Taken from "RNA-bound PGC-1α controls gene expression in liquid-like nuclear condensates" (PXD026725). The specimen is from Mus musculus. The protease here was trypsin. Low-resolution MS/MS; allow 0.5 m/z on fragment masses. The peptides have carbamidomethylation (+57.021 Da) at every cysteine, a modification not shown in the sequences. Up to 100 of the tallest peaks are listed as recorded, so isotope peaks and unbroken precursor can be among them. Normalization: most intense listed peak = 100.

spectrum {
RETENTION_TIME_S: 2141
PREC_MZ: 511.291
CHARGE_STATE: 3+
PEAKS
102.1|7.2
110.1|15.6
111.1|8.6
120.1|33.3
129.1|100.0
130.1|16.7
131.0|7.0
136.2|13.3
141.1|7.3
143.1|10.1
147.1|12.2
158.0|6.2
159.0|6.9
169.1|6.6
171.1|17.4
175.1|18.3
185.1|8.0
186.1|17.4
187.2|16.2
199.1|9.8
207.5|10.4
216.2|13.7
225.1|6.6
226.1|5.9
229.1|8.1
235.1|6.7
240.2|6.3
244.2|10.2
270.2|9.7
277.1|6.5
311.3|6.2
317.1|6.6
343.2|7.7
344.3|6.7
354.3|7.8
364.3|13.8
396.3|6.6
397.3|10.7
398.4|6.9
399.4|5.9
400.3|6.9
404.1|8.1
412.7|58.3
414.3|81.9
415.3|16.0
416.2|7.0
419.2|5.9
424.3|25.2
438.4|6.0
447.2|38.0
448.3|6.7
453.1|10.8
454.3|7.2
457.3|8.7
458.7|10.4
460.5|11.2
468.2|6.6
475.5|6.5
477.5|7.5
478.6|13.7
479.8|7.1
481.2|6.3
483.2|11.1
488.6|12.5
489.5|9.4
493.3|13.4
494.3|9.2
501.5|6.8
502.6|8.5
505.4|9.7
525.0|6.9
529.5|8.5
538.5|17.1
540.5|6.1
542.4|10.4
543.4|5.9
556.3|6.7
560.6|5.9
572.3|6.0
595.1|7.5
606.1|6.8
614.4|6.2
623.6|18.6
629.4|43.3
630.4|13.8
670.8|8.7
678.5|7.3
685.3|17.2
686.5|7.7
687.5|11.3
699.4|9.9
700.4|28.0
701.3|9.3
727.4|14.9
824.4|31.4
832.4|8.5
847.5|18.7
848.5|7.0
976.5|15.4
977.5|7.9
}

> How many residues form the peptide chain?
Its length is 15 residues.

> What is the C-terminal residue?
Arginine, symbol R.

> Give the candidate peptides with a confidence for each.
TGKGIVEFASKPAAR (0.99)

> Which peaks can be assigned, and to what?
- 175.1: y1+
- 317.1: y3+
- 414.3: y4+
- 542.4: y5+
- 629.4: y6+
- 700.4: y7+
- 847.5: y8+
- 424.3: y8++
- 976.5: y9+
- 538.5: y10++
- 623.6: y12++
- 687.5: y13++
- 159.0: b2+
- 457.3: b5+
- 556.3: b6+
- 685.3: b7+
- 343.2: b7++
- 832.4: b8+
- 158.0: y1-NH3+
- 141.1: b2-H2O+
- 229.1: y2-NH3+ or b5++
- 505.4: p-H2O+++
- 120.1: F immonium
- 415.3: y4+ isotope
- 630.4: y6+ isotope
- 686.5: b7+ isotope
- 701.3: y7+ isotope
- 848.5: y8+ isotope
- 977.5: y9+ isotope

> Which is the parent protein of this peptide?
Splicing factor, proline- and glutamine-rich (Sfpq, Q8VIJ6), residues 403 to 417.

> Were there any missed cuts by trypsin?
1, located after K3.

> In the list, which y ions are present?
y1, y3, y4, y5, y6, y7, y8, y9, y10, y12 and y13.